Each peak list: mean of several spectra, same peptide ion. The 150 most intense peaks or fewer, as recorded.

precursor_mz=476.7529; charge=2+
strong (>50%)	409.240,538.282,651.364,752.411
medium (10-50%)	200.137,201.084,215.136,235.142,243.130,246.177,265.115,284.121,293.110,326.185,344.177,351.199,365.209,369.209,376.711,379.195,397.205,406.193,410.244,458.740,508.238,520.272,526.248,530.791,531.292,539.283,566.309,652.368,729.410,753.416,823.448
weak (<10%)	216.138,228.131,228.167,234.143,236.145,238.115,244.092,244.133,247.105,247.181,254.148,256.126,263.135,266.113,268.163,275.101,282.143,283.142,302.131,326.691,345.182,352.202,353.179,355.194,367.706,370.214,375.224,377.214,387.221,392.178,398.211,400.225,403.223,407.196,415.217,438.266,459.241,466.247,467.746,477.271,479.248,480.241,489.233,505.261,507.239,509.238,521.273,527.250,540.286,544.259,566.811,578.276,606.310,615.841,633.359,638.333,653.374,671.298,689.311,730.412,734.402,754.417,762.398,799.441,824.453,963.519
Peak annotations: 246.177 y2 +VK | 409.240 y3 +Y | 538.282 y4 +E | 651.364 y5 +L | 326.185 y5^2 | 752.411 y6 +T | 376.711 y6^2 | 823.448 y7 +A | 201.084 b2 +EA | 302.131 b3 +T | 415.217 b4 +L | 544.259 b5 +E | 228.167 y2-18 | 520.272 y4-18 | 633.359 y5-18 | 734.402 y6-18 | 367.706 y6-18^2 | 403.223 y7-18^2 | 284.121 b3-18 | 397.205 b4-18 | 526.248 b5-18 | 689.311 b6-18 | 387.221 a4 | 467.746 prec-18^2 | 215.136 int. TL | 235.142 int. YV-28 | 243.130 int. LE | 263.135 int. YV | 265.115 int. EY-28 | 275.101 int. EY-18 | 293.110 int. EY | 344.177 int. TLE | 392.178 int. EYV | 406.193 int. LEY | 505.261 int. LEYV | 507.239 int. TLEY | 216.138 int. TL+i | 236.145 int. YV-28+i | 244.133 int. LE+i | 247.181 y2+i | 326.691 y5^2+i | 345.182 int. TLE+i | 377.214 y6^2+i | 398.211 b4-18+i | 407.196 int. LEY+i | 410.244 y3+i | 521.273 y4-18+i | 527.250 b5-18+i | 539.283 y4+i | 540.286 y4+2i | 652.368 y5+i | 653.374 y5+2i | 753.416 y6+i | 754.417 y6+2i | 824.453 y7+i
Top hit: EATLEYVK (prob. 99%)
Chemical formula: C43H69N9O15; Calculated monoisotopic mass: 951.4913 Da; Share of listed intensity explained: 69%; Cleavages seen: 6 of 7; Order taken from the database: V7-K8

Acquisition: Sample species: Zea mays. Ion dissociation was performed by CID.